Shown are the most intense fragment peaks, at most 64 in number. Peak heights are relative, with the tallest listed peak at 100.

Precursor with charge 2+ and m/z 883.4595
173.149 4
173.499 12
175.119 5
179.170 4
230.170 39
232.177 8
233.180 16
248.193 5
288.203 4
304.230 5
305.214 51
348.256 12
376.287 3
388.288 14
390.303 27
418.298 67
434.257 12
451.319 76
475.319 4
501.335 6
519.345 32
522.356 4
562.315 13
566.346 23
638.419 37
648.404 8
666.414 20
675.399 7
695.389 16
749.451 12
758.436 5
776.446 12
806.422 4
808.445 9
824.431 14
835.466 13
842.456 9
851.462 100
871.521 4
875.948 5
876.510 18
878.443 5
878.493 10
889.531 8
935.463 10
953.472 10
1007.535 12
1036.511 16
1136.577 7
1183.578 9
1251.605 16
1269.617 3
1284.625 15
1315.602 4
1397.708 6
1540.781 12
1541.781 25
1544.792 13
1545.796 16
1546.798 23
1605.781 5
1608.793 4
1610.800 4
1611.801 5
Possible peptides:
1) (+304.21)-LTFM(+15.99)EEEDK(+304.21) [confident, 99%]
Modifications: a TMTpro tag on the N-terminus, oxidation on M4 and a TMTpro tag on K9 | Molecular formula: C65[13C]14H126N12[15N]4O26S | Bonds covered: 8 of 8 | Observed mass: 1764.904 Da | Stretches of unproven order: none
Interpreted peaks:
305.214 → intact tag
390.303 → a1
418.298 → b1
451.319 → y1
501.335 → b2-H2O
519.345 → b2
566.346 → y2
638.419 → a3
648.404 → b3-H2O
666.414 → b3
695.389 → y3
749.451 → b4-CH4SO
806.422 → y4-H2O
824.431 → y4
851.462 → precursor-CH4SO++
878.493 → b5-CH4SO
935.463 → y5-H2O
953.472 → y5
1007.535 → b6-CH4SO
1036.511 → y6-CH4SO
1136.577 → b7-CH4SO
1183.578 → y7-CH4SO
1251.605 → b8-CH4SO
1284.625 → y8-CH4SO
1315.602 → b8
Looks chimeric with: (+304.21)-EQITLPEQAK(+304.21) (2+, m/z 883.02): y2 522.356, b2 562.315, b3 675.399, b4 776.446, y5 876.510, b5 889.531

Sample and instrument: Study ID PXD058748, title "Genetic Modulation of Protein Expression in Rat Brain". The sample is from Rattus norvegicus. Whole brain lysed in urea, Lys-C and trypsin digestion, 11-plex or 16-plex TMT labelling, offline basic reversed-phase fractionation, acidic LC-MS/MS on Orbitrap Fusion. The sample: material: whole brain. Peptides were generated by digestion with trypsin. Data were collected with HCD fragmentation on Orbitrap Fusion.